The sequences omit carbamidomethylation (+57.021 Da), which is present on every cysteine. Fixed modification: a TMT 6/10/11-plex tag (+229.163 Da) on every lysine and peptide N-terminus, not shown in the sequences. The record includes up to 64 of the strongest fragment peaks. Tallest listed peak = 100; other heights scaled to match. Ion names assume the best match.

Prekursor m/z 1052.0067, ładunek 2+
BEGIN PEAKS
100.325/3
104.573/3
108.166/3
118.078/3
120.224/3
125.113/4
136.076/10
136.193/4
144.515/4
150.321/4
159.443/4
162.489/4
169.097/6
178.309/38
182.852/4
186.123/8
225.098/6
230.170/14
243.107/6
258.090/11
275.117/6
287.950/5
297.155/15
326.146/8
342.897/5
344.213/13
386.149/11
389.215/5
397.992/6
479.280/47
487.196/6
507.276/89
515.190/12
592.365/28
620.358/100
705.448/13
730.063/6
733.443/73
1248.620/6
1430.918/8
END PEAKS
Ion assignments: no assignments
Leading candidate: none found
Neutral mass: 2101.999 Da

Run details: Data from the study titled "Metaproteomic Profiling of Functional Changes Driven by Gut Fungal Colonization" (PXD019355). Taxon: Mus musculus. Experimental condition: material: jejunal tissue. The sample was digested using trypsin. Run on Orbitrap Fusion Lumos, fragmented with HCD.